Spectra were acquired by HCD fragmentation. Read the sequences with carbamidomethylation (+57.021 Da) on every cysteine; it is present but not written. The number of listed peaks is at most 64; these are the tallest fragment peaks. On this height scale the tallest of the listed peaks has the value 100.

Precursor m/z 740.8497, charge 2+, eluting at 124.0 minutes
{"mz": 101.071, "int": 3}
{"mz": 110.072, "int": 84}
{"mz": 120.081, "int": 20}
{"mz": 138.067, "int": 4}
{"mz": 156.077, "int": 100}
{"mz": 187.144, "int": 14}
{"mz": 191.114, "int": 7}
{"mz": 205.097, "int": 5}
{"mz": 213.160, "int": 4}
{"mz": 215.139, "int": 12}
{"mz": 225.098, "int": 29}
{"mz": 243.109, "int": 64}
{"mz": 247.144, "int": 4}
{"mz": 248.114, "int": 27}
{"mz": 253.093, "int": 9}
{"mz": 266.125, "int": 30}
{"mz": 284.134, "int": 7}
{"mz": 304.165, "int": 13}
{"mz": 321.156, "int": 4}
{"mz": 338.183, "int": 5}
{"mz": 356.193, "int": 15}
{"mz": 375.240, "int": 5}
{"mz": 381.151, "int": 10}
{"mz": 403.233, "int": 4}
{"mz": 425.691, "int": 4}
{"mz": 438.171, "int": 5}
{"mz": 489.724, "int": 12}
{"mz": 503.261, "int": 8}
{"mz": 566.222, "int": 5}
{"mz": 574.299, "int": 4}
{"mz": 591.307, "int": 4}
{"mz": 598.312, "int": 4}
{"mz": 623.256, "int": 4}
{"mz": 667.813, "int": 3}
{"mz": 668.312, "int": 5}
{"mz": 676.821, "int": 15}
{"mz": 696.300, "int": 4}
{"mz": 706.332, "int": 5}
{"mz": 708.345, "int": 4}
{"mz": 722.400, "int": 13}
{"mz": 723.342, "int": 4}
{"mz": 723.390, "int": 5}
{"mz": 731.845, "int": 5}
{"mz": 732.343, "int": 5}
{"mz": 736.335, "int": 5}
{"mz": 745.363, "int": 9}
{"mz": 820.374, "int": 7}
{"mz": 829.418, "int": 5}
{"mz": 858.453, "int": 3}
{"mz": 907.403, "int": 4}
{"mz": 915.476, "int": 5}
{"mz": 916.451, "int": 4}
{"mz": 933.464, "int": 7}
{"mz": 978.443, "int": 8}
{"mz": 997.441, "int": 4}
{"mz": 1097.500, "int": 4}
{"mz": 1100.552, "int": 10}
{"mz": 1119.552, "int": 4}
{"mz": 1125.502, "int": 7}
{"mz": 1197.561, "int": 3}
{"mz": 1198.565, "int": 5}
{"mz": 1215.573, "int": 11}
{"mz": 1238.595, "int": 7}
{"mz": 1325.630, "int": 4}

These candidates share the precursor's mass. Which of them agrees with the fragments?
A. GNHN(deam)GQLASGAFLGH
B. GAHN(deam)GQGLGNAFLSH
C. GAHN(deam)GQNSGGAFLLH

B - GAHN(deam)GQGLGNAFLSH. In terms of matched b and y ions, the counts are 2 for A, 23 for B and 10 for C.

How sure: 99%
Fragment ions:
| m/z | ion |
|---|---|
| 156.077 | y1+ |
| 243.109 | y2+ |
| 356.193 | y3+ |
| 503.261 | y4+ |
| 574.299 | y5+ |
| 745.363 | y7+ |
| 858.453 | y8+ |
| 915.476 | y9+ |
| 1100.552 | y11+ |
| 1215.573 | y12+ |
| 676.821 | y13++ |
| 266.125 | b3+ |
| 381.151 | b4+ |
| 438.171 | b5+ |
| 566.222 | b6+ |
| 623.256 | b7+ |
| 736.335 | b8+ |
| 907.403 | b10+ |
| 978.443 | b11+ |
| 489.724 | b11++ |
| 1125.502 | b12+ |
| 1238.595 | b13+ |
| 1325.630 | b14+ |
| 138.067 | y1-H2O+ |
| 225.098 | y2-H2O+ |
| 338.183 | y3-H2O+ |
| 1197.561 | y12-H2O+ |
| 1198.565 | y12-NH3+ |
| 667.813 | y13-H2O++ |
| 668.312 | y13-NH3++ |
| 248.114 | b3-H2O+ |
| 101.071 | a2+ |
| 708.345 | a8+ |
| 731.845 | precursor-H2O++ |
| 732.343 | precursor-NH3++ |
| 253.093 | internal-HN(deam) |
| 110.072 | Imm-H |
| 120.081 | Imm-F |